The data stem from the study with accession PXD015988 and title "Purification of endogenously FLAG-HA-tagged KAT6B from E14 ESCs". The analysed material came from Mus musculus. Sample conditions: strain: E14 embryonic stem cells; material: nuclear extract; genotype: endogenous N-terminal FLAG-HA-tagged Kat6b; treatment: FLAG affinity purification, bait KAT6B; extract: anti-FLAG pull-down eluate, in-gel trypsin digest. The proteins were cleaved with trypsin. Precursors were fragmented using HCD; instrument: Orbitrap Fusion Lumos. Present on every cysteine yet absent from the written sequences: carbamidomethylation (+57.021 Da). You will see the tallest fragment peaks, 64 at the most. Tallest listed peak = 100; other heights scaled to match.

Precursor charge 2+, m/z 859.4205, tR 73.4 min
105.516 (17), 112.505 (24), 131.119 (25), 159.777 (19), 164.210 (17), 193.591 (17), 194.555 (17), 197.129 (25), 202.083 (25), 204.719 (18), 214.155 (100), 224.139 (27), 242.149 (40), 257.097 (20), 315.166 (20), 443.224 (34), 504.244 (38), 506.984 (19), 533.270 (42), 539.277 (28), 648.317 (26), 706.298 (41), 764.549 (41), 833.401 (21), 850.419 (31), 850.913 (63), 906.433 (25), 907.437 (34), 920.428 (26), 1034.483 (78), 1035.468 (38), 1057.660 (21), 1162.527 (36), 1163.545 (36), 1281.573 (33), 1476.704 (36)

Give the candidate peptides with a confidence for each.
{"QISNLQQSISDAEQ[Deamidated]R": 0.95}

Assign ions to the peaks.
202.08 is int(SN), 214.16 is a2, 224.14 is b2-18, 242.15 is b2, 315.17 is int(ISN), 443.22 is b4, 504.24 is y4, 539.28 is b5-17, 706.30 is y6, 850.42 is precursor-18^2+, 850.91 is precursor-17^2+, 906.43 is y8, 1034.48 is y9, 1162.53 is y10, 1476.70 is y13

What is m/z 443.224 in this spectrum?
It is b4 at m/z 443.224: the first 4 residues (QISN), charge 1+.